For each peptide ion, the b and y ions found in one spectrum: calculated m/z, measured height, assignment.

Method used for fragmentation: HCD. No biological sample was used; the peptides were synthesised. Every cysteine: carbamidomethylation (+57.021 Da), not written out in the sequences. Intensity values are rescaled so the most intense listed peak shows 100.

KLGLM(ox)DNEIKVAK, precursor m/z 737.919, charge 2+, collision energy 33
147.113 63 y1
218.150 100 y2
242.186 29 b2
299.208 17 b3
317.218 80 y3
412.292 20 b4
445.313 34 y4
459.223 26 b8^2+
558.397 17 y5
559.327 6 b5
579.813 9 b10^2+
617.329 26 y11^2+
629.347 54 b11^2+
664.866 49 b12^2+
673.871 31 y12^2+
674.354 37 b6
788.397 6 b7
801.483 23 y7
916.510 23 y8
917.440 54 b8
1030.524 89 b9
1063.545 20 y9
1158.619 29 b10
1233.651 23 y11
1257.687 9 b11
1346.735 20 y12

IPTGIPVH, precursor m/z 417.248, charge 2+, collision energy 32
156.077 81 y1
211.144 6 b2
255.145 5 y2
312.179 1 y6^2+
352.198 100 y3
360.706 61 y7^2+
369.213 19 b4
465.282 4 y4
482.297 2 b5
522.303 25 y5
623.351 42 y6
720.404 10 y7

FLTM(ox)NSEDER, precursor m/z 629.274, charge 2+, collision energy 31
175.119 14 y1
261.160 45 b2
304.162 86 y2
362.207 14 b3
419.188 13 y3
448.674 12 y7^2+
499.198 52 y8^2+
509.243 3 b4
548.231 16 y4
555.740 9 y9^2+
635.263 32 y5
749.306 85 y6
896.341 42 y7
997.389 100 y8
1110.473 6 y9

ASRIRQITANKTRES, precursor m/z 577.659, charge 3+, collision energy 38
106.050 9 y1
292.685 88 b5^2+
315.178 21 b3
356.714 57 b6^2+
367.693 14 y6^2+
391.194 24 y3
403.212 16 y7^2+
453.736 12 y8^2+
463.780 18 b8^2+
492.241 58 y4
556.320 37 b10^2+
620.336 59 y5
652.357 13 y11^2+
708.900 58 y12^2+
734.379 59 y6
805.416 100 y7
906.464 86 y8
1019.548 21 y9
1147.607 14 y10

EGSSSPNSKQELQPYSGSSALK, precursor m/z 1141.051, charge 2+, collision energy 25
147.113 3 y1
260.197 6 y2
274.103 1 b3
331.234 5 y3
361.135 1 b4
418.266 5 y4
448.167 2 b5
505.298 3 y5
562.320 11 y6
649.352 15 y7
659.263 2 b7
746.295 3 b8
812.415 3 y8
816.879 1 b15^2+
874.390 9 b9
909.468 100 y9
917.471 45 y17^2+
960.987 13 y18^2+
975.937 2 b19^2+
1002.449 15 b10
1004.503 8 y19^2+
1011.456 5 b20^2+
1037.526 22 y10
1048.019 6 y20^2+
1067.998 11 b21^2+
1076.529 14 y21^2+
1131.491 11 b11
1150.610 14 y11
1244.575 18 b12
1279.653 12 y12
1372.634 46 b13
1407.711 17 y13
1535.806 6 y14
1622.838 5 y15
1632.750 5 b15
1719.782 3 b16
1736.881 2 y16
1833.934 4 y17
1863.836 1 b18